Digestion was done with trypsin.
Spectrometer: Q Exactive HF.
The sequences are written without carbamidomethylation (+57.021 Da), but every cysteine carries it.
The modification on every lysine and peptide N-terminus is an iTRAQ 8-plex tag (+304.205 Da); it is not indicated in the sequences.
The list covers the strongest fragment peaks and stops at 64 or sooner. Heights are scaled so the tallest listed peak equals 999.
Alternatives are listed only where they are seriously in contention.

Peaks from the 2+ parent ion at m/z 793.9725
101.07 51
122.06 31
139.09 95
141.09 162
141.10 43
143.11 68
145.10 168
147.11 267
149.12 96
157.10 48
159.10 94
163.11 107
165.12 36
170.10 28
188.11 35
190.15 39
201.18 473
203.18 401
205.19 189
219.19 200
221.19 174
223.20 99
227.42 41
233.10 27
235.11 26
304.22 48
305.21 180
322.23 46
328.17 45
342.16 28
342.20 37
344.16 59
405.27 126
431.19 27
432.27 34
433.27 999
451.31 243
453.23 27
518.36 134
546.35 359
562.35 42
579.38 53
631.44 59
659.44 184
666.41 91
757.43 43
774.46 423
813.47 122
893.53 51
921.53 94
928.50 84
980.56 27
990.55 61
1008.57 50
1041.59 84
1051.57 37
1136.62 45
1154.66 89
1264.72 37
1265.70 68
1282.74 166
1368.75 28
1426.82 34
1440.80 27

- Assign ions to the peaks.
  imm. Q 101.07, internal FS 235.11, internal LLD 342.20, a1 405.27, b1 433.27, y1 451.31, a2 518.36, b2 546.35, y2-NH3 562.35, y2 579.38, a3 631.44, b3 659.44, y3 666.41, b4-NH3 757.43, b4 774.46, y4 813.47, b5 921.53, y5 928.50, a6 980.56, b6-H2O 990.55, b6 1008.57, y6 1041.59, b7 1136.62, y7 1154.66

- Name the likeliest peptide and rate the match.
  QLLDFSQK, probability 99%

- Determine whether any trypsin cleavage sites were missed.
  None.

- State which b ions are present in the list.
  b1, b2, b3, b4, b5, b6 and b7.

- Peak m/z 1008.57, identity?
  mz=1008.57; ion=b6; description=the first 6 residues (QLLDFS), charge 1+